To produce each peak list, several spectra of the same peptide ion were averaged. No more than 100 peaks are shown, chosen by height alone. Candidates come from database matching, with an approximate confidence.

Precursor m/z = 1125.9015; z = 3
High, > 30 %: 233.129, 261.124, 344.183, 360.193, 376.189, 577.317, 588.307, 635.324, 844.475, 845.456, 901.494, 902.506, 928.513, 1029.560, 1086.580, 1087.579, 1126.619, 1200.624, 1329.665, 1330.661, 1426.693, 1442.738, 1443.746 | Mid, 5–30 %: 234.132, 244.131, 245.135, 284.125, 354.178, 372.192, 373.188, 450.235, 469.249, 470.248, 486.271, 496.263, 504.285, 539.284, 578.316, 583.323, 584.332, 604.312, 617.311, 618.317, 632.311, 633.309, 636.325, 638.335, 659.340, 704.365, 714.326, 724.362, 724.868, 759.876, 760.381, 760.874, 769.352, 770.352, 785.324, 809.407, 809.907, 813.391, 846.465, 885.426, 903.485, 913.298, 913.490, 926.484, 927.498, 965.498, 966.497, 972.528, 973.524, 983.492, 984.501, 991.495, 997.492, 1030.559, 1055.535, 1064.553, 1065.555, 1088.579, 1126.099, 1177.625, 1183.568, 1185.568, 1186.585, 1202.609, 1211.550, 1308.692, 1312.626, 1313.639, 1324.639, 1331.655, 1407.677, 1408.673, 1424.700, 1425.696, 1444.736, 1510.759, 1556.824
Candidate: LMTAFAPYNN(+0.98)PQVAVAMILENGGAGPAVGTLMR
Certainty: 45%
Lower-ranked matches: LMTAFAPYN(+0.98)NPQVAVAMILENGGAGPAVGTLMR, 40%
Localization is not certain.
Taxon: Escherichia coli
Ion assignments (top candidate):
- y5, 577.317
- y8, 844.475
- y9, 901.494
- y10, 972.528
- y11, 1029.560
- y12, 1086.580
- y13, 1200.624
- y14, 1329.665
- y15, 1442.738
- b6, 635.324
- y14-NH3, 1312.626
- y15-NH3, 1425.696
- b6-H2O, 617.311
- b9-H2O, 991.495
- int(AVAM), 373.188
- y5+i, 578.316
- b6-H2O+i, 618.317
- b6+i, 636.325
- y9+i, 902.506
- y10+i, 973.524
- y11+i, 1030.559
- y12+i, 1087.579
- y12+2i, 1088.579
- y14-NH3+i, 1313.639
- y14+i, 1330.661
- y14+2i, 1331.655
- y15-NH3+i, 1426.693
- y15+i, 1443.746
- y15+2i, 1444.736

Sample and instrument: The sample material stems from Escherichia coli. MS2 fragmentation method: HCD.